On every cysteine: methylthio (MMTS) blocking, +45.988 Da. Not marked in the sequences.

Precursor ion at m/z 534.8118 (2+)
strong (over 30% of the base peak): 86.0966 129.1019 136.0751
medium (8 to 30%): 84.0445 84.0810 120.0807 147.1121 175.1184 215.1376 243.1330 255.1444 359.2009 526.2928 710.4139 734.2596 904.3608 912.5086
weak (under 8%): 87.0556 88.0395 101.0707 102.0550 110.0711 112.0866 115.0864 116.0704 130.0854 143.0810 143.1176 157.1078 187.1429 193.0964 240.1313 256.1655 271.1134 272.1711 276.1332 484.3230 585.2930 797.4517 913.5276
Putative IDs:
* RLTIPESPR, probability 99%
Error: +0.3 ppm; Intensity explained: 51%; Bonds covered: 5 of 8; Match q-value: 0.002; Protein's organism: Saccharomyces cerevisiae; Observed mass: 1067.609 Da; Peptide ends: one end was not made by the enzyme; Order not fixed by the main ion series: L2-I4, P5-E6
Peak annotations: 175.1184 y1; 272.1711 y2; 359.2009 y3; 585.2930 y5; 912.5086 y8; 484.3230 b4; 710.4139 b6; 797.4517 b7; 157.1078 y1-18; 255.1444 y2-17; 526.2928 p-17(2+); 187.1429 int(LT-28); 215.1376 int(LT); 84.0445 Imm-E-18; 86.0966 Imm-L/I; 102.0550 Imm-E; 112.0866 Imm-R-17

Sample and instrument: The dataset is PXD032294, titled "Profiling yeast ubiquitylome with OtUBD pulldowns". Origin (species): Saccharomyces cerevisiae. Protein cleavage by trypsin. The instrument was Q Exactive.